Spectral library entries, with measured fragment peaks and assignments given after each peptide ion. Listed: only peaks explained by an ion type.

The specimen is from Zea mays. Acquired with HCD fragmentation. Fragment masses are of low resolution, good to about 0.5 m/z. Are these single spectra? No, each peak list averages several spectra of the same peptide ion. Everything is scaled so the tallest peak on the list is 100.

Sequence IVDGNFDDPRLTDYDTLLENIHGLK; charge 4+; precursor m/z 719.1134
147.1 <12> <y1>
185.2 <82> <a2>
213.2 <23> <b2>
317.3 <26> <y3>
454.4 <40> <y4>
462.4 <15> <y8 2+>
567.5 <12> <y5>
667.0 <24> <y17 3+>
681.5 <33> <y6>
682.5 <13> <y6 isotope>
792.6 <17> <y20 3+ or y7-H2O>
810.6 <76> <y7>
849.8 <11> <y22 3+>
876.5 <11> <b8>
906.6 <12> <y8-NH3>
923.7 <86> <y8>
924.6 <39> <y8 isotope>
999.8 <100> <y17 2+>
1036.7 <21> <y9>
1037.7 <12> <y9 isotope>
1114.8 <13> <y19 2+>
1137.7 <15> <y10>
Probability correct: 99%